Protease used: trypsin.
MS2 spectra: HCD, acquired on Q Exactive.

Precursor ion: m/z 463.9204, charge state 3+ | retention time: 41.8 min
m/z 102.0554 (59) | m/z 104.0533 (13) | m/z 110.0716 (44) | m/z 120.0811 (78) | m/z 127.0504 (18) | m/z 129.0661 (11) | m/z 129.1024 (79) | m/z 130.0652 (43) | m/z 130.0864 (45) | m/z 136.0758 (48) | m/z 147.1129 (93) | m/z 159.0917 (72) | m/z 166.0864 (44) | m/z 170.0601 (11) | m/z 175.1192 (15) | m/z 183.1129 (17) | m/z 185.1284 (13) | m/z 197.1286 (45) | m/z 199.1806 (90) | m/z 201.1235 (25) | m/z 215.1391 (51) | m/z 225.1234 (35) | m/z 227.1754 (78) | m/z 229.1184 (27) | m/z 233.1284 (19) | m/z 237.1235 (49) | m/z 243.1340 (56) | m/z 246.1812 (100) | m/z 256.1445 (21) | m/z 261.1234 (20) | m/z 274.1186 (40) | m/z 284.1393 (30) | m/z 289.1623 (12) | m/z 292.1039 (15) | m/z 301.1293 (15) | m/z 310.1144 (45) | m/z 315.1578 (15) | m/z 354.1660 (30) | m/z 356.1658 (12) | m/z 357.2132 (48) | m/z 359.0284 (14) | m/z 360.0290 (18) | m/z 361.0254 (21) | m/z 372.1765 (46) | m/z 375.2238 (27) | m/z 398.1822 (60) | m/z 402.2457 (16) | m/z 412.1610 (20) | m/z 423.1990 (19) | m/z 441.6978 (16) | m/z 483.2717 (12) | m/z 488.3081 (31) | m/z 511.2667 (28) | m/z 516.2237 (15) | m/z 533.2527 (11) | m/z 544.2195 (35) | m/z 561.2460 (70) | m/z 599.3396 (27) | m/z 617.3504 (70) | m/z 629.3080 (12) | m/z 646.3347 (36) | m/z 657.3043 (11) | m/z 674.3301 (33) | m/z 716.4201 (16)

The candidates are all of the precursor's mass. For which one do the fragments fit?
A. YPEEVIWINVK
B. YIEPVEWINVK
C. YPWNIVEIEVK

C

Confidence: high
Labelled peaks:
102.0554,E immonium
129.1024,y1-18
130.0864,y1-17
136.0758,Y immonium
147.1129,y1
159.0917,W immonium
233.1284,a2
246.1812,y2
261.1234,b2
354.1660,internal-EIE-18
357.2132,y3-18
372.1765,internal-EIE
375.2238,y3
398.1822,internal-PWN
488.3081,y4
511.2667,internal-PWNI
533.2527,a4
544.2195,b4-17
561.2460,b4
599.3396,y5-18
617.3504,y5
646.3347,a5
657.3043,b5-17
674.3301,b5
716.4201,y6